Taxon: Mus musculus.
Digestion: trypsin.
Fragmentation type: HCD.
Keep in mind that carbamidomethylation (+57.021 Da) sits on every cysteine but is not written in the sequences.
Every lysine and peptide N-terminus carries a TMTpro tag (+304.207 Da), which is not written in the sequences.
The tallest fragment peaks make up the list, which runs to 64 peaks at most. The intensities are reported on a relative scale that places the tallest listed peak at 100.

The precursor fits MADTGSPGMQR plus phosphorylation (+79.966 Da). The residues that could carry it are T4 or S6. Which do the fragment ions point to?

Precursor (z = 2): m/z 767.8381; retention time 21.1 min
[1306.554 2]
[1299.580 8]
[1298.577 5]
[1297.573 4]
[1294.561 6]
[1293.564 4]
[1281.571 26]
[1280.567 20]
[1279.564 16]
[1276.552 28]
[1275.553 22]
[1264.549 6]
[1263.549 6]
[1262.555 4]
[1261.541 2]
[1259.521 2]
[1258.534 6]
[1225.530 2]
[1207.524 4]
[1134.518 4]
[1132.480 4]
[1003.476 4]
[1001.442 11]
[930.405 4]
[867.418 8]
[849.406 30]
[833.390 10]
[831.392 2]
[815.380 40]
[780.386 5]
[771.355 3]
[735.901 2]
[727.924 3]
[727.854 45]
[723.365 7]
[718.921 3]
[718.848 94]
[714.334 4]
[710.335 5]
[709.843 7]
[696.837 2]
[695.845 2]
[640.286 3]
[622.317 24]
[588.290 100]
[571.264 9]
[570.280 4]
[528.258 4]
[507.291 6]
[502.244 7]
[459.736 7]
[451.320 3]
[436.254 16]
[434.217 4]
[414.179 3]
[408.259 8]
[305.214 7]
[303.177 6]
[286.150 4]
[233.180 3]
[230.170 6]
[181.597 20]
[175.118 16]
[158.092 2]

The modification is placed on S6, which gives MADTGS[Phospho]PGMQR. The ions b4+ at 723.365 and b5+ at 780.386 fit S6 and not T4.

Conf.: high
Interpreted peaks: 158.092 (y1-NH3+); 175.118 (y1+); 286.150 (y2-NH3+); 303.177 (y2+); 305.214 (cleaved tag); 408.259 (a1+); 414.179 (internal PGMQ); 434.217 (y3+); 436.254 (b1+); 507.291 (b2+); 571.264 (y5-NH3+); 588.290 (y5+); 622.317 (b3+); 714.334 (y7-H3PO4+); 718.848 (precursor-H3PO4++); 723.365 (b4+); 780.386 (b5+); 815.380 (y8-H3PO4+); 849.406 (b6-H3PO4+); 930.405 (y9-H3PO4+); 1001.442 (y10-H3PO4+); 1003.476 (b8-H3PO4+); 1134.518 (b9-H3PO4+)